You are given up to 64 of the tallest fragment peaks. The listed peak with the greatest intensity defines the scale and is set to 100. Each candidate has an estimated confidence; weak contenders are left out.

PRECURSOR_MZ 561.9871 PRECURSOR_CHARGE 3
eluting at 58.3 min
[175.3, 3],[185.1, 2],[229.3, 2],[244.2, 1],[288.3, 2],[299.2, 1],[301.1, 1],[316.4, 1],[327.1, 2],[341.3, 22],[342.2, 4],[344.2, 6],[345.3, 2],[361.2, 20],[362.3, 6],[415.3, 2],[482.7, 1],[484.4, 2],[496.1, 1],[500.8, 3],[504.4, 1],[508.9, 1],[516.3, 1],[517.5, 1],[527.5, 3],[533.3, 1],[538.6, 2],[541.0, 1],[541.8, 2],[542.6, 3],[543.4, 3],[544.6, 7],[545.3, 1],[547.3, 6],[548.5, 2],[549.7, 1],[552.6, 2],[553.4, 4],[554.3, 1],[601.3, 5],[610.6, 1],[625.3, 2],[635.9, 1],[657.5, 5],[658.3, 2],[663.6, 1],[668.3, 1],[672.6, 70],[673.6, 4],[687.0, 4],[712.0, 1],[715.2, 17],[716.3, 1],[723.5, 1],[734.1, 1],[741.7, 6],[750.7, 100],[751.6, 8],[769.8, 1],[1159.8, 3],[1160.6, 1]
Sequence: AIADLIAEFRKDPPK - high, 99%
Modified residues: none | Elemental formula: C77H126N20O22 | Monoisotopic mass: 1682.9356 Da | Precursor mass error: +2.3 ppm | Share of listed intensity explained: 62% | Bond coverage: 7 of 14 | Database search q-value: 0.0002 | Organism: Acidithiobacillus caldus | Stretches of unproven order: A7-D12, P13-K15
Assigned peaks:
- b2, 185.1
- y3, 341.3
- b5, 484.4
- y14^3+, 538.6
- y9^2+, 544.6
- y11^2+, 657.5
- b12^2+, 672.6
- y12^2+, 715.2
- y13^2+, 750.7

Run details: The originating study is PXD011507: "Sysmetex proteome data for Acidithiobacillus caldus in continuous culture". Organism(s): Acidithiobacillus caldus. Reference proteome of the acidophilic sulfur-oxidising bacterium Acidithiobacillus caldus grown axenically in continuous culture, part of a biomining project studying planktonic and biofilm cells of single and mixed acidophile cultures on chalcopyrite. The sample: strain: DSM 8584; genome: GCF_000175575.2; setting: axenic continuous culture, 38 °C; medium: Mackintosh basal salt medium with 5 mM potassium tetrathionate, pH 2.0. Digestion enzyme: trypsin. Precursors were fragmented using CID; instrument: LTQ Orbitrap Elite. Fragment m/z values are accurate only to about 0.5.